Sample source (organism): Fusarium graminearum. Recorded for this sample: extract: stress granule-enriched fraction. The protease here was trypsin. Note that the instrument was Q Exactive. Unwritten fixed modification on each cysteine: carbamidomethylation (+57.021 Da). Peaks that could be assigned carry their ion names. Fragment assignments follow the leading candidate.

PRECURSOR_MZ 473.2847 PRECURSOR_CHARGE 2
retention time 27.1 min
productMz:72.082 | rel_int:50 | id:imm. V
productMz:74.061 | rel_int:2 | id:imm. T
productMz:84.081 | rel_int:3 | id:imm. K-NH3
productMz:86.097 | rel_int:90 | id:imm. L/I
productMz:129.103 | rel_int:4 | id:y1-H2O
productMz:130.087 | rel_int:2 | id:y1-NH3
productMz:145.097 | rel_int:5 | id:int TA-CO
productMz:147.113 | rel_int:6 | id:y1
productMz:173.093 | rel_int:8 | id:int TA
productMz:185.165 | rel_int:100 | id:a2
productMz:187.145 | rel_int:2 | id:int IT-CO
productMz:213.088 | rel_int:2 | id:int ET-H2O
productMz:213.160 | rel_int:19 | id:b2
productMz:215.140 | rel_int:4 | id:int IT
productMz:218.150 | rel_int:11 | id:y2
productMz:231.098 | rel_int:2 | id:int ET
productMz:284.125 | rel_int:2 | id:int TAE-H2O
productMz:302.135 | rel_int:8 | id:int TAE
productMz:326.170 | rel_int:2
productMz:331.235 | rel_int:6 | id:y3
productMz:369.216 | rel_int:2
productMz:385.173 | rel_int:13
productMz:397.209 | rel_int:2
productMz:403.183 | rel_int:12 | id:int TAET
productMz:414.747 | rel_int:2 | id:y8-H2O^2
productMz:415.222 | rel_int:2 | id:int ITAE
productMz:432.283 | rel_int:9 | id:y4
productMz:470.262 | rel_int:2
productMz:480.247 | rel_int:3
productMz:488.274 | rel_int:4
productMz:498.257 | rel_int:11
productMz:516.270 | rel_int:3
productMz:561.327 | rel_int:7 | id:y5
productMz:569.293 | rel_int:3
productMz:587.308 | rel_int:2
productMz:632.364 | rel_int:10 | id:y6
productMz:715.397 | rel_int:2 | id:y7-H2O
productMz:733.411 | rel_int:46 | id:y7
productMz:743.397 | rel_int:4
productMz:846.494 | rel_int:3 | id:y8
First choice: VITAETIAK (0.99)
Modified residues: none | Formula: C42H76N10O14 | Calculated monoisotopic mass: 944.5542 Da | Error: +0.6 ppm | Protein's organism: Gibberella zeae | Measured neutral mass: 944.555 Da | Residues the ladder does not order: none